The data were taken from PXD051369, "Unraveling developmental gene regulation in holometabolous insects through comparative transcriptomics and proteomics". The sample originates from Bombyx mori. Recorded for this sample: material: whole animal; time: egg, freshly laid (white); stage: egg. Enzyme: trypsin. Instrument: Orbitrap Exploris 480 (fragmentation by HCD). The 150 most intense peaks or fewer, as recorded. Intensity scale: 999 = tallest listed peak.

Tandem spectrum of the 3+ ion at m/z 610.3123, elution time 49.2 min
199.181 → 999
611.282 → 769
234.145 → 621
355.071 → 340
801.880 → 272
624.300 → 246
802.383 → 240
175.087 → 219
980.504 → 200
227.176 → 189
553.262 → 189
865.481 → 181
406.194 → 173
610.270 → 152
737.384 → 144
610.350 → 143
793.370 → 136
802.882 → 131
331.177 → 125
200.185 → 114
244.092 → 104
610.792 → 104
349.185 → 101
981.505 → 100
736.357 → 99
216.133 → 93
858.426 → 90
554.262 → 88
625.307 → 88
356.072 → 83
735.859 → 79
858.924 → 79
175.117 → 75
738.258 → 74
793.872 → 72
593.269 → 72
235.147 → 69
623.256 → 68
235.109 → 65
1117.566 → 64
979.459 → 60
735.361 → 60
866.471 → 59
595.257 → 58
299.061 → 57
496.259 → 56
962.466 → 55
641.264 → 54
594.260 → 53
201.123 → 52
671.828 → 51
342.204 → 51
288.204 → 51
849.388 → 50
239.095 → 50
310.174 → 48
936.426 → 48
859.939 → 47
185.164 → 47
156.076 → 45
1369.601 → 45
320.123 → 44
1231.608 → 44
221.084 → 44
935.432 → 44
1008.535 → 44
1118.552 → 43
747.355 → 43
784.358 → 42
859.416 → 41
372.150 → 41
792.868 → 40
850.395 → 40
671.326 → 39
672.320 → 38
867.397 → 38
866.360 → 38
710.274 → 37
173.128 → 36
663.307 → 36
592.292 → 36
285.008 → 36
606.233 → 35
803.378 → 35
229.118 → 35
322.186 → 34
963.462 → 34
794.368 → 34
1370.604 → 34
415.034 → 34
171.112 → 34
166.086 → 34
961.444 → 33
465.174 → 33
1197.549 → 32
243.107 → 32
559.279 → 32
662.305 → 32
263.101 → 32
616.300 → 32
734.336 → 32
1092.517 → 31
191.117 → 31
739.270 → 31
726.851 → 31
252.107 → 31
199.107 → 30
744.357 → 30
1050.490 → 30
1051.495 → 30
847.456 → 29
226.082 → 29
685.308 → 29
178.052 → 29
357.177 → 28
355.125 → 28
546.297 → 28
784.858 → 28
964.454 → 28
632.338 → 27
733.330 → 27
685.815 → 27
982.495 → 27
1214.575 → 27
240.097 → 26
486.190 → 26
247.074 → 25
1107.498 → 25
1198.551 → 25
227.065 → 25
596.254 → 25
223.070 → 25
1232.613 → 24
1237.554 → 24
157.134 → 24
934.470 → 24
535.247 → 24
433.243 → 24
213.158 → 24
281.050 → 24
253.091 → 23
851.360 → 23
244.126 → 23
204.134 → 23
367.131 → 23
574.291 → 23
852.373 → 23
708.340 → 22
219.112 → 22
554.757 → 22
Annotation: y2+ (234.145), y4+ (406.194), y5+ (553.262), y6+ (624.300), y7+ (737.384), y8+ (865.481), y8++ (433.243), y9+ (980.504), y10+ (1117.566), y11+ (1231.608), y14++ (801.880), y15++ (858.426), b2+ (227.176), b3+ (342.204), y2-H2O+ (216.133), y3-H2O++ (166.086), y5-H2O+ (535.247), y11-NH3+ (1214.575), y12-H2O++ (671.326), y12-NH3++ (671.828), y13-H2O++ (735.361), y13-NH3++ (735.859), y14-H2O++ (792.868), y14-NH3++ (793.370), a2+ (199.181), int(AF-CO) (191.117), int(ID-CO) (201.123), int(AF) (219.112), int(ID) (229.118), int(QN) (243.107), int(DQ) (244.092), int(FGD) (320.123), int(IDQ) (357.177), int(DQQ) (372.150), a2+ 13C (200.185), y2+ 13C (235.147), y5+ 13C (554.262), y6+ 13C (625.307), y13-NH3++ 13C (736.357), y14-NH3++ 13C (793.872), y14-NH3++ 13C2 (794.368), y14++ 13C (802.383), y14++ 13C2 (802.882), y14++ 13C3 (803.378), y15++ 13C (858.924), y9+ 13C (981.505), y11+ 13C (1232.613)
Best candidate: LIDQQNHN[+0.9840]KIAFGDSK, 98%
Calculated monoisotopic mass: 1827.9115 Da; Precursor error: +1.9 ppm; Bonds covered: 12 of 15; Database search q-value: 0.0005; Residues whose order the peaks leave open: G13-D14, S15-K16